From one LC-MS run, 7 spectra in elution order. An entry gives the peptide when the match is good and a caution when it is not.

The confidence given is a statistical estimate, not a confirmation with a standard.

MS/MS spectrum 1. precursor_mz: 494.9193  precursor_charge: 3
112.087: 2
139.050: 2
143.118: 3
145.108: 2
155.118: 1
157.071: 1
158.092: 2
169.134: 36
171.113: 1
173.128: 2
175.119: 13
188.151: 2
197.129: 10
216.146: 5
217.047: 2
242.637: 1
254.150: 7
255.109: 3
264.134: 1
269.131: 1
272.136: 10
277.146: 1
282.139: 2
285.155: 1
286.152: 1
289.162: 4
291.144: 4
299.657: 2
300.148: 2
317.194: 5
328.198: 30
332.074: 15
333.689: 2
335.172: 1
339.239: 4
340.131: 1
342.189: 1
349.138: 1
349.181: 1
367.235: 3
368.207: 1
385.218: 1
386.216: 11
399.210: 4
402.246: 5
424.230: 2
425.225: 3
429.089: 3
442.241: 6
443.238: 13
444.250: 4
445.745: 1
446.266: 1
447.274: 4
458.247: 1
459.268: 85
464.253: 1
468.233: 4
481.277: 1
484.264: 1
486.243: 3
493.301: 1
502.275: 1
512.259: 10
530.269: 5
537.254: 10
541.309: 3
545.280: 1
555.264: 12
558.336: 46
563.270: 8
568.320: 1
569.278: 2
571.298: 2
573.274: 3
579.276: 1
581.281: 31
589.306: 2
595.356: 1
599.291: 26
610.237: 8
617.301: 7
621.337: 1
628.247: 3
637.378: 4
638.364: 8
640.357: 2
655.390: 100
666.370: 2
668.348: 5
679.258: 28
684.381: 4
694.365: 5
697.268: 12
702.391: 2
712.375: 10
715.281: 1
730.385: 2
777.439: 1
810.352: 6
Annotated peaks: 175.119 (y1), 289.162 (y2), 402.246 (y3), 459.268 (y4), 558.336 (y5), 655.390 (y6), 328.198 (y6++), 216.146 (b1), 317.194 (b2), 628.247 (b5), 715.281 (b6), 158.092 (y1-NH3), 272.136 (y2-NH3), 385.218 (y3-NH3), 442.241 (y4-NH3), 541.309 (y5-NH3), 638.364 (y6-NH3), 386.216 (b3-H3PO4), 443.238 (b4-H3PO4), 530.269 (b5-H3PO4), 610.237 (b5-H2O), 617.301 (b6-H3PO4), 697.268 (b6-H2O), 730.385 (b7-H3PO4), 810.352 (b7-H2O), 188.151 (a1), 143.118 (GI-CO internal), 169.134 (PV-CO internal), 171.113 (GI internal), 197.129 (PV internal), 254.150 (PVG internal), 285.155 (GIN internal), 367.235 (LPVG internal), 481.277 (PVGIN internal), 112.087 (imm R-NH3), 145.108 (tag ion)
Sequence: (itraq4)-ATS(ph)GSSLPVGINR, probability 90%

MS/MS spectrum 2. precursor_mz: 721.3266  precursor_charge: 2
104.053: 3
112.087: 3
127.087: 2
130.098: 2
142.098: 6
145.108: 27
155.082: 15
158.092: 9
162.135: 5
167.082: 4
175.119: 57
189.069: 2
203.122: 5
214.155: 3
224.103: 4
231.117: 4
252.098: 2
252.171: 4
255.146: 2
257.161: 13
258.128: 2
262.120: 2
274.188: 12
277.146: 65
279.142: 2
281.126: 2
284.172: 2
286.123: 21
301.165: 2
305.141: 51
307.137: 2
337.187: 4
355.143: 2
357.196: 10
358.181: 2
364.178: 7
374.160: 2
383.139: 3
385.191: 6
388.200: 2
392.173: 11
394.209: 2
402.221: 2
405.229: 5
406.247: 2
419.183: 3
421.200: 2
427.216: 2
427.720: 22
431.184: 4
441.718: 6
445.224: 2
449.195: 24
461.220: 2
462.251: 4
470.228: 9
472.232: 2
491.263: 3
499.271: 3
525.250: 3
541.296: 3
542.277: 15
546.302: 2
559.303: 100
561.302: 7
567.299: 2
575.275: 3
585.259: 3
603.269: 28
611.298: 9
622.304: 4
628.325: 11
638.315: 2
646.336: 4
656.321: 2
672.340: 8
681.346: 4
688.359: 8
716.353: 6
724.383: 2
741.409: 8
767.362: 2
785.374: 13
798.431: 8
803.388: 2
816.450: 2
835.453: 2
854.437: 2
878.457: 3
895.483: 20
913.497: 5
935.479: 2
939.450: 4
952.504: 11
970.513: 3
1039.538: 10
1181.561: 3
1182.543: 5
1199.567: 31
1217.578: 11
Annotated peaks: 175.119 (y1), 274.188 (y2), 405.229 (y3), 462.251 (y4), 559.303 (y5), 305.141 (b1), 392.173 (b2), 449.195 (b3), 603.269 (b5), 716.353 (b6), 158.092 (y1-NH3), 257.161 (y2-NH3), 388.200 (y3-NH3), 445.224 (y4-NH3), 542.277 (y5-NH3), 628.325 (y6-H3PO4), 355.143 (y6-NH3++), 741.409 (y7-H3PO4), 798.431 (y8-H3PO4), 895.483 (y9-H3PO4), 952.504 (y10-H3PO4), 1039.538 (y11-H3PO4), 374.160 (b2-H2O), 431.184 (b3-H2O), 585.259 (b5-H2O), 785.374 (b7-H3PO4), 939.450 (b9-H3PO4), 277.146 (a1), 364.178 (a2), 421.200 (a3), 575.275 (a5), 688.359 (a6), 672.340 (p-H3PO4++), 127.087 (GP-CO internal), 155.082 (GP internal), 189.069 (GM internal), 203.122 (MV-CO internal), 231.117 (MV internal), 286.123 (PGM internal), 385.191 (PGMV internal), 104.053 (imm M), 112.087 (imm R-NH3), 145.108 (tag ion)
Sequence: (itraq4)-C(cam)SGPGLS(ph)PGMVR, probability 99%

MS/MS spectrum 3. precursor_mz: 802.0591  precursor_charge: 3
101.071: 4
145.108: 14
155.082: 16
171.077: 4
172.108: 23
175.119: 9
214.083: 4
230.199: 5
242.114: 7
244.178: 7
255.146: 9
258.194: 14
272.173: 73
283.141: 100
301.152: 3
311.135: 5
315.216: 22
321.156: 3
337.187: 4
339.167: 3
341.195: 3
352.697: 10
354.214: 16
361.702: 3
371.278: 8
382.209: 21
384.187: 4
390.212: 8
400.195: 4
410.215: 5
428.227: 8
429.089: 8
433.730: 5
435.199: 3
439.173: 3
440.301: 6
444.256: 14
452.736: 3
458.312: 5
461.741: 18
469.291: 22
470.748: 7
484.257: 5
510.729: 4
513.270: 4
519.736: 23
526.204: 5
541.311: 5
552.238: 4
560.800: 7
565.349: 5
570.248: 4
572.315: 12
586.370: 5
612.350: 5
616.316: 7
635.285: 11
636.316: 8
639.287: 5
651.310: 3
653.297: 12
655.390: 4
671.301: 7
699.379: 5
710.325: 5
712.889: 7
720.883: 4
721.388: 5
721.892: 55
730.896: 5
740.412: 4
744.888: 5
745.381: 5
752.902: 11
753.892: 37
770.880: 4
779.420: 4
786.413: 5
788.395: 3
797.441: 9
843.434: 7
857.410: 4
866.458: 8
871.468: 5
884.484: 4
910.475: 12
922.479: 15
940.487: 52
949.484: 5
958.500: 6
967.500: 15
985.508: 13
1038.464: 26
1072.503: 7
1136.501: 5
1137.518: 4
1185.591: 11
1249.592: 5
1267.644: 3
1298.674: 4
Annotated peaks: 175.119 (y1), 272.173 (y2), 439.173 (y3), 526.204 (y4), 639.287 (y5), 710.325 (y6), 1038.464 (y10), 519.736 (y10++), 244.178 (b1), 315.216 (b2), 469.291 (b4), 740.412 (b7), 985.508 (b10), 1267.644 (b13), 255.146 (y2-NH3), 341.195 (y3-H3PO4), 428.227 (y4-H3PO4), 541.311 (y5-H3PO4), 612.350 (y6-H3PO4), 699.379 (y7-H3PO4), 786.413 (y8-H3PO4), 843.434 (y9-H3PO4), 940.487 (y10-H3PO4), 470.748 (y10-H3PO4++), 510.729 (y10-H2O++), 653.297 (y13-NH3++), 779.420 (b8-H2O), 866.458 (b9-H2O), 967.500 (b10-H2O), 242.114 (GPS internal), 283.141 (PGQ internal), 339.167 (PGPS internal), 382.209 (PGQV internal), 384.187 (TPGQ internal), 513.270 (PGSSAL internal), 101.071 (imm Q), 145.108 (tag ion)
Sequence: (itraq4)-VAPGPSSGSTPGQVPGSSALSS(ph)PR, probability 98%

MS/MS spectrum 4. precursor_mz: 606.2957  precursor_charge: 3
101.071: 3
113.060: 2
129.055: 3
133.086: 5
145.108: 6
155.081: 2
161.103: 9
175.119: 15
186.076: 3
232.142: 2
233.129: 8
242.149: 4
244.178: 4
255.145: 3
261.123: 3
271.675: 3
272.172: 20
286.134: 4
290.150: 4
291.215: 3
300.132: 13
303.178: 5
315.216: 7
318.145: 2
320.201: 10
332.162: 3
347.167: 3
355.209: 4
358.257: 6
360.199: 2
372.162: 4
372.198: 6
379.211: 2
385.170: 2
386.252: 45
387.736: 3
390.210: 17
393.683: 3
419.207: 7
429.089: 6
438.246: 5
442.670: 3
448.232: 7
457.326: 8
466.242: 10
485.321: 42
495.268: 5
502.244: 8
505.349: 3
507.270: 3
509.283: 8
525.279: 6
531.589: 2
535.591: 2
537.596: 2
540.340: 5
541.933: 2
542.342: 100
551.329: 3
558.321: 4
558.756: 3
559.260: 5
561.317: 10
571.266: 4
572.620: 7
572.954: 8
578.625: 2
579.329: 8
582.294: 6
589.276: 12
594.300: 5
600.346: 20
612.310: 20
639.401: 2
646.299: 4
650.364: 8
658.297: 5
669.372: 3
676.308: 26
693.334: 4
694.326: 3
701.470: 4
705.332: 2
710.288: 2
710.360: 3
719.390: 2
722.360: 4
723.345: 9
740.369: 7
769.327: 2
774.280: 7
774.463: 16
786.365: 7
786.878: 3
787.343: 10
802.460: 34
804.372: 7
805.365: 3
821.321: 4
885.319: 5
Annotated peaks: 175.119 (y1), 272.172 (y2), 419.207 (y3), 774.280 (y6), 244.178 (b1), 315.216 (b2), 386.252 (b3), 485.321 (b4), 542.342 (b5), 639.401 (b6), 802.460 (b7), 255.145 (y2-NH3), 355.209 (y3-CH4SO), 502.244 (y4-H3PO4), 589.276 (y5-H3PO4), 676.308 (y6-H3PO4), 710.288 (y6-CH4SO), 804.372 (y7-H3PO4), 885.319 (y7-NH3), 442.670 (y7-H2O++), 358.257 (a3), 457.326 (a4), 774.463 (a7), 155.081 (GP internal), 233.129 (PY-CO internal), 242.149 (IQ internal), 261.123 (PY internal), 318.145 (GPY internal), 101.071 (imm Q), 145.108 (tag ion), 805.365 (y7-H3PO4 iso1)
Sequence: (itraq4)-VAAVGPYIQSST(ph)M(ox)PR, probability 85%; or (itraq4)-VAAVGPYIQSS(ph)TM(ox)PR, probability 15%

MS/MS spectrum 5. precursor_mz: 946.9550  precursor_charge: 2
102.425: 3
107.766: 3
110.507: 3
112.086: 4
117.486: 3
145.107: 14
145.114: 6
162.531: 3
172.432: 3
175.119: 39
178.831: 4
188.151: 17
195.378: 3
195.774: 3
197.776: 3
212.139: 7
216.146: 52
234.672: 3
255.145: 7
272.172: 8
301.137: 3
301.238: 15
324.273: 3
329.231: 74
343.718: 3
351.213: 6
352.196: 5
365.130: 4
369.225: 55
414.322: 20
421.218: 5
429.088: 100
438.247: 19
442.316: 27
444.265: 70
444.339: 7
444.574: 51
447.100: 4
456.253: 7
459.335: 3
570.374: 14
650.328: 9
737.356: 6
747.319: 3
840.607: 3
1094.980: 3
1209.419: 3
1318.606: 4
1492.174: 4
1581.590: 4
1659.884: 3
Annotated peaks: 175.119 (y1), 272.172 (y2), 369.225 (y3), 216.146 (b1), 329.231 (b2), 442.316 (b3), 570.374 (b4), 255.145 (y2-NH3), 351.213 (y3-H2O), 352.196 (y3-NH3), 438.247 (y4-H3PO4), 650.328 (y6-H3PO4), 737.356 (y7-H3PO4), 188.151 (a1), 301.238 (a2), 414.322 (a3), 112.086 (imm R-NH3), 145.107 (tag ion)
Sequence: (itraq4)-ALIQTC(cam)LNSPDS(ph)PPR, probability 80%; or (itraq4)-ALIQTC(cam)LNS(ph)PDSPPR, probability 20%

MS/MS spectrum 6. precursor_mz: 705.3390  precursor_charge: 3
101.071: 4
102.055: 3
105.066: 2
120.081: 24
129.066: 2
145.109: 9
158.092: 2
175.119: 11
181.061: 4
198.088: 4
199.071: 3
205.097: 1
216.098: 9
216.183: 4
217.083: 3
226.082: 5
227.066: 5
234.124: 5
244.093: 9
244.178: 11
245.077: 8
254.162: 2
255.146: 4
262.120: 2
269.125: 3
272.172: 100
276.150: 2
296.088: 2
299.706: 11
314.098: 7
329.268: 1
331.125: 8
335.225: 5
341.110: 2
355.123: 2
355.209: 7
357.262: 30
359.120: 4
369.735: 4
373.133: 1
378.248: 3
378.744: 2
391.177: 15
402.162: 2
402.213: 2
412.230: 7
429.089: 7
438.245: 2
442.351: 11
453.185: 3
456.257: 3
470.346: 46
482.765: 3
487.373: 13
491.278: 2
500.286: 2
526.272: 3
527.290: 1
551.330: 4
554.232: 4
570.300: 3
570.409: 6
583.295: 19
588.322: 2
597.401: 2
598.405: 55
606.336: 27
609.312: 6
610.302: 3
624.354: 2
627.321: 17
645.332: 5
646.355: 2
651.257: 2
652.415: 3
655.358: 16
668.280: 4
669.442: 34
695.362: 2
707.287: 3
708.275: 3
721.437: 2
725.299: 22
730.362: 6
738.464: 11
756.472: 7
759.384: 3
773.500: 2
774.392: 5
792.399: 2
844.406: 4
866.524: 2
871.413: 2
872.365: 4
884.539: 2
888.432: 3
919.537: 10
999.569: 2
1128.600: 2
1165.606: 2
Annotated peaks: 175.119 (y1), 272.172 (y2), 453.185 (y3), 554.232 (y4), 668.280 (y5), 725.299 (y6), 872.365 (y7), 244.178 (b1), 357.262 (b2), 470.346 (b3), 598.405 (b4), 669.442 (b5), 756.472 (b6), 884.539 (b7), 999.569 (b8), 1128.600 (b9), 158.092 (y1-NH3), 254.162 (y2-H2O), 255.146 (y2-NH3), 355.209 (y3-H3PO4), 456.257 (y4-H3PO4), 570.300 (y5-H3PO4), 627.321 (y6-H3PO4), 707.287 (y6-H2O), 708.275 (y6-NH3), 774.392 (y7-H3PO4), 888.432 (y8-H3PO4), 652.415 (b5-NH3), 738.464 (b6-H2O), 866.524 (b7-H2O), 216.183 (a1), 329.268 (a2), 442.351 (a3), 570.409 (a4), 198.088 (SQ-H2O internal), 205.097 (FG internal), 216.098 (SQ internal), 217.083 (DE-CO internal), 227.066 (DE-H2O internal), 234.124 (NF-CO internal), 244.093 (QD internal), 245.077 (DE internal), 262.120 (NF internal), 331.125 (SQD internal), 341.110 (DEN-H2O internal), 355.123 (QDE-H2O internal), 359.120 (DEN internal), 373.133 (QDE internal), 402.162 (ASQD internal), 101.071 (imm Q), 102.055 (imm E), 120.081 (imm F), 145.109 (tag ion)
Sequence: (itraq4)-VLLQASQDENFGNTT(ph)PR, probability 99%

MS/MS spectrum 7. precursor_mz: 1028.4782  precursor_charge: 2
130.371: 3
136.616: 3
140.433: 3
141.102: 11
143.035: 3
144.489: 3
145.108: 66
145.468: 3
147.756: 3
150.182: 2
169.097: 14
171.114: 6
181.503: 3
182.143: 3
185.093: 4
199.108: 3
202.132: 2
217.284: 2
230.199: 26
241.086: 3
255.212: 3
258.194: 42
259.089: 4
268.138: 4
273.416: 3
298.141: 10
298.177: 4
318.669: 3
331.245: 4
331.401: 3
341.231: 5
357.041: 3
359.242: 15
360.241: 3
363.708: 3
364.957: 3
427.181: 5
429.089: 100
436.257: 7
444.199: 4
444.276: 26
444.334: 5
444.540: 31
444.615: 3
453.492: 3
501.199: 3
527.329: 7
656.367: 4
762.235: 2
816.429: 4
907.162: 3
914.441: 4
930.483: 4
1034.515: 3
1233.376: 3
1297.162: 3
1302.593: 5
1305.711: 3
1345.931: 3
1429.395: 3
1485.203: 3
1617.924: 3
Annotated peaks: 258.194 (b1), 359.242 (b2), 527.329 (b4), 656.367 (b5), 914.441 (b7), 185.093 (y2-H3PO4), 298.177 (y3-H3PO4), 816.429 (y7-H3PO4), 930.483 (y8-H3PO4), 1302.593 (y11-H3PO4), 341.231 (b2-H2O), 230.199 (a1), 331.245 (a2), 298.141 (PAE internal), 427.181 (PAEE internal), 145.108 (tag ion), 360.241 (b2 iso1)
Sequence: (itraq4)-LTPAEEENNSFQRLS(ph)P, probability 95%

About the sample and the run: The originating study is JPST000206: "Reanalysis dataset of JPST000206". The biological source of the sample is Homo sapiens. Proteolysis was carried out with trypsin. For these measurements the instrument was LTQ Orbitrap Velos.